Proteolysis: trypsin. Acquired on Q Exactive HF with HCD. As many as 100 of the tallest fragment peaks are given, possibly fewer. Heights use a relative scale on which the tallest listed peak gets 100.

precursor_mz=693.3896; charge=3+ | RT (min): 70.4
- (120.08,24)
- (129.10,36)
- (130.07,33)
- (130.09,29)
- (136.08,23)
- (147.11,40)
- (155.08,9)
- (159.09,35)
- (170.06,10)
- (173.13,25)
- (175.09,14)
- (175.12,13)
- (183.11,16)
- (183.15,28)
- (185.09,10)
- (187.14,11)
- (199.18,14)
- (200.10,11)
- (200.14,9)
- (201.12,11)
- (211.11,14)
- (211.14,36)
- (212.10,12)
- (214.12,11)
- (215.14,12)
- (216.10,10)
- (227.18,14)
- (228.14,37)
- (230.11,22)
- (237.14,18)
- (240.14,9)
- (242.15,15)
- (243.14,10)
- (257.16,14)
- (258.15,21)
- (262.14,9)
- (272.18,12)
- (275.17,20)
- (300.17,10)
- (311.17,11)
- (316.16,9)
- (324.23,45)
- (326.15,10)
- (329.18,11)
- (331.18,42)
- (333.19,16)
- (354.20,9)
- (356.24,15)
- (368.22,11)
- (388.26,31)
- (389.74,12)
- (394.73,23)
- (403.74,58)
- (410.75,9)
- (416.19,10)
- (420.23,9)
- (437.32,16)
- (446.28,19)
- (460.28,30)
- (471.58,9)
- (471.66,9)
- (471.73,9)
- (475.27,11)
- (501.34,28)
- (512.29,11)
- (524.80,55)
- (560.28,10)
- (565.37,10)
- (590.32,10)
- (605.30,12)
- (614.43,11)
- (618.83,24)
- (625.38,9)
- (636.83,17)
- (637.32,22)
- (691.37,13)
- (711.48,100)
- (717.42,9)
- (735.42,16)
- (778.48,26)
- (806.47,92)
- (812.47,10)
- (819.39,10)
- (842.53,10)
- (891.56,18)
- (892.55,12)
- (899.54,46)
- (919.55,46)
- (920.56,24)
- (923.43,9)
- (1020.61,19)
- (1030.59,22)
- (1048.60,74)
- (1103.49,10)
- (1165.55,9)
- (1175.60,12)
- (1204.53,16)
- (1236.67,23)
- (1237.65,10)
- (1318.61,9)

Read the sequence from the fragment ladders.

Charge 3+ and m/z 693.3896 put the neutral mass of the precursor at 2077.147 Da.

y series, C-terminal residue first, counted from water plus a proton (19.018):
y1 147.11: +128.09 = K
y2 275.17: +128.06 = Q
y3 388.26: +113.09 = L/I
y4 501.34: +113.08 = L/I
y5 614.43: +113.09 = L/I
y6 711.48: +97.05 = P
y7 842.53: +131.05 = M
y8 899.54: +57.01 = G
y9 1030.59: +131.05 = M
Subtract the last y ion from the whole peptide (MH+): 1047.56 = a gap that this step does not resolve

b ions: N-terminus first, starting mass one proton (1.007):
b2 237.14: +236.13 = a gap that fits H + V (order open)
b ion 735.42: +498.28 = a gap that this step does not resolve
b ion 806.47: +71.05 = A
b ion 919.55: +113.08 = L/I
b ion 1048.60: +129.05 = E
b ion 1236.67: +188.07 = a gap that fits G + M, or S + T (order open)

The steps fix {236.13}{498.28}ALEMGMPLLLQK, where a mass stands for residues that they leave open. Leu and Ile weigh the same, so both are written L.

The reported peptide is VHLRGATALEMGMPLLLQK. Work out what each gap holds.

236.13: VH, 236.127 by calculation
498.28: LRGAT, 498.291 by calculation
Calculated mass 2077.154 Da; observed 2077.147 Da.

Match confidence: probable, 90%
Marked peaks:
| m/z | ion |
|---|---|
| 129.10 | y1-H2O |
| 130.09 | y1-NH3 |
| 147.11 | y1 |
| 183.15 | internal-PL-CO |
| 199.18 | internal-LL-CO |
| 211.14 | internal-PL |
| 212.10 | internal-GAT-H2O |
| 215.14 | internal-LE-CO |
| 227.18 | internal-LL |
| 230.11 | internal-GAT |
| 237.14 | b2 |
| 242.15 | internal-LQ |
| 243.14 | internal-LE |
| 257.16 | y2-H2O |
| 258.15 | y2-NH3 |
| 275.17 | y2 |
| 324.23 | internal-PLL |
| 356.24 | y6(2+) |
| 368.22 | b7(2+) |
| 388.26 | y3 |
| 394.73 | b8-H2O(2+) |
| 403.74 | b8(2+) |
| 437.32 | internal-PLLL |
| 460.28 | b9(2+) |
| 501.34 | y4 |
| 524.80 | b10(2+) |
| 565.37 | internal-PLLLQ |
| 590.32 | b11(2+) |
| 614.43 | y5 |
| 618.83 | b12(2+) |
| 711.48 | y6 |
| 717.42 | b7-H2O |
| 735.42 | b7 |
| 806.47 | b8 |
| 842.53 | y7 |
| 899.54 | y8 |
| 919.55 | b9 |
| 1030.59 | y9 |
| 1048.60 | b10 |
| 1236.67 | b12 |